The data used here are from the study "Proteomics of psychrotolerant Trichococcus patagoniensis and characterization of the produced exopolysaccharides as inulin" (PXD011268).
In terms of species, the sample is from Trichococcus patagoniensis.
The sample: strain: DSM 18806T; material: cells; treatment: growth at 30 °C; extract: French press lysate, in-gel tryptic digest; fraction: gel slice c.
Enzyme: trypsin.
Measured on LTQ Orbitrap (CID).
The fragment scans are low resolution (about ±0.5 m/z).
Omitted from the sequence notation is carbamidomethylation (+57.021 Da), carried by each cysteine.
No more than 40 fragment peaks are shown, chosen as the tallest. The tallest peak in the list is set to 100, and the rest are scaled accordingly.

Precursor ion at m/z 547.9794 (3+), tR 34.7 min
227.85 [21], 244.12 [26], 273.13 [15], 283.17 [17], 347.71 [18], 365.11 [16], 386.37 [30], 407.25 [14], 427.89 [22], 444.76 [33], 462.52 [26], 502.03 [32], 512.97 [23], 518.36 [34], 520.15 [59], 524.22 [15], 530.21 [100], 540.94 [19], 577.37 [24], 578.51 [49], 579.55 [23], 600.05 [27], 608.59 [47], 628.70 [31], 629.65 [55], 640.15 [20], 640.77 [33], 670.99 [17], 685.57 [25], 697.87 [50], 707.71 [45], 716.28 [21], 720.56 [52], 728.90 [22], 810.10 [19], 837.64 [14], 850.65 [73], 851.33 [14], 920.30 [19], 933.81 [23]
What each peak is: 628.70 (y11^2) | 386.37 (b4) | 685.57 (y12^2) | 273.13 (b3) | 524.22 (y9^2)
Best candidate: NSAIPLLDTTKIEAR, 0.90
Modified residues: none; Formula: C71H124N20O24; Calculated mass: 1640.9097 Da; Precursor mass error: +4.0 ppm; Matched intensity: 10%; Backbone bonds with an ion: 3 of 14; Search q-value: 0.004; Protein match: 2,3,4,5-tetrahydropyridine-2,6-dicarboxylate N-acetyltransferase (dapH, A0A2T5I8U8); Location: 81-95; Taxon: Trichococcus patagoniensis; Residues the ladder does not order: N1-A3, P5-L6, L7-R15